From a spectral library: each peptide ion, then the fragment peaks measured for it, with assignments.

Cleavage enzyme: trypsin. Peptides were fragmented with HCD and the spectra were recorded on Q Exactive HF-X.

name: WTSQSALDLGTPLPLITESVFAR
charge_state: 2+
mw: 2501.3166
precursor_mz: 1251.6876
| m/z (Th) | Abundance | label |
| :-: | :-: | :-: |
| 159.0937 | 10 | immonium W |
| 175.1211 | 8 | y1 |
| 216.1008 | 6 | int. SQ |
| 246.1597 | 6 | y2 |
| 288.1378 | 10 | b2 |
| 300.9339 | 10 |  |
| 356.1609 | 5 |  |
| 387.1922 | 6 | int. SALD |
| 393.2310 | 12 | y3 |
| 475.2246 | 5 |  |
| 485.2215 | 5 | b4-H2O |
| 503.2321 | 5 | b4 |
| 570.2939 | 5 |  |
| 579.3340 | 13 | y5 |
| 588.3030 | 6 |  |
| 590.2646 | 5 | b5 |
| 602.2854 | 5 |  |
| 643.2946 | 7 | b6-H2O |
| 661.3063 | 8 | b6 |
| 708.3749 | 6 | y6 |
| 756.3835 | 6 | b7-H2O |
| 774.3898 | 8 | b7 |
| 809.4271 | 27 | y7 |
| 871.4088 | 7 | b8-H2O |
| 889.4167 | 15 | b8 |
| 922.5118 | 11 | y8 |
| 984.4964 | 8 | b9-H2O |
| 1002.5148 | 8 |  |
| 1132.6523 | 46 | y10 |
| 1142.5698 | 8 | b11-H2O |
| 1160.5696 | 5 | b11 |
| 1243.1853 | 6 |  |
| 1342.7924 | 100 | y12 |
| 1443.8424 | 18 | y13 |
| 1482.8651 | 6 | y14-H2O |
| 1500.8625 | 52 | y14 |
| 1613.9410 | 18 | y15 |
| 1728.9801 | 17 | y16 |
| 1842.0787 | 9 | y17 |
| 1843.0504 | 7 |  |
Estimated confidence: 0.95

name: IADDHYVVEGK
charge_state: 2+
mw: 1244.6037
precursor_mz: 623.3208
| m/z (Th) | Abundance | label |
| :-: | :-: | :-: |
| 110.0732 | 32 | immonium H |
| 127.0888 | 9 |  |
| 129.1042 | 100 | y1-H2O |
| 130.0884 | 17 | y1-NH3 |
| 136.0774 | 10 | immonium Y |
| 147.1149 | 29 | y1 |
| 155.0839 | 9 |  |
| 157.1356 | 16 | a2 |
| 169.1358 | 9 |  |
| 185.1313 | 16 | b2 |
| 186.1262 | 10 | y2-H2O |
| 204.1373 | 54 | y2 |
| 216.1374 | 24 |  |
| 244.1322 | 14 |  |
| 310.1814 | 9 |  |
| 315.1706 | 16 | y3-H2O |
| 333.1816 | 18 | y3 |
| 432.2548 | 11 | y4 |
| 473.7430 | 9 | y8²⁺ |
| 498.2629 | 15 |  |
| 531.2470 | 11 |  |
| 531.7593 | 9 |  |
| 537.3133 | 9 |  |
| 552.2493 | 9 | b5 |
| 560.2732 | 13 |  |
| 566.7753 | 34 | y10²⁺ |
| 569.3024 | 18 |  |
| 683.3489 | 14 |  |
| 694.3835 | 15 | y6 |
| 701.3026 | 10 |  |
| 704.3687 | 11 |  |
| 715.3145 | 19 | b6 |
| 784.3953 | 10 |  |
| 814.3862 | 14 | b7 |
| 881.4200 | 11 |  |
| 898.4422 | 14 |  |
| 913.4556 | 12 | b8 |
| 1003.5602 | 18 |  |
| 1042.5032 | 10 | b9 |
| 1061.5026 | 14 | y9 |
Estimated confidence: 0.99

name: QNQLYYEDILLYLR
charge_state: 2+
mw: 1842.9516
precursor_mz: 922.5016
| m/z (Th) | Abundance | label |
| :-: | :-: | :-: |
| 101.0728 | 28 | a1 |
| 120.0826 | 15 |  |
| 136.0776 | 34 | immonium Y |
| 175.1212 | 24 | y1 |
| 225.1019 | 16 | b2-H2O |
| 226.0851 | 23 | b2-NH3 |
| 242.1533 | 11 | int. QL |
| 243.1128 | 39 | b2 |
| 258.1124 | 12 |  |
| 288.2064 | 16 | y2 |
| 299.1759 | 12 |  |
| 300.9480 | 26 |  |
| 353.1621 | 15 | b3-H2O |
| 354.1454 | 100 | b3-NH3 |
| 371.1717 | 49 | b3 |
| 422.2101 | 12 |  |
| 439.2363 | 14 |  |
| 451.2745 | 26 | y3 |
| 466.2449 | 20 | b4-H2O |
| 467.2313 | 42 | b4-NH3 |
| 484.2567 | 18 | b4 |
| 564.3584 | 22 | y4 |
| 630.2968 | 17 | b5-NH3 |
| 677.4412 | 17 | y5 |
| 790.5243 | 21 | y6 |
| 794.4264 | 18 |  |
| 904.4750 | 15 |  |
| 905.5737 | 21 |  |
| 913.4907 | 53 | prec-H2O²⁺ |
| 980.4971 | 12 |  |
| 998.5080 | 16 |  |
| 1034.6062 | 38 | y8 |
| 1109.5365 | 14 |  |
| 1129.5598 | 16 |  |
| 1197.6664 | 97 | y9 |
| 1200.5948 | 14 |  |
| 1360.7329 | 86 | y10 |
| 1386.6440 | 12 |  |
| 1473.8228 | 30 | y11 |
| 1601.8666 | 12 | y12 |
Estimated confidence: 0.99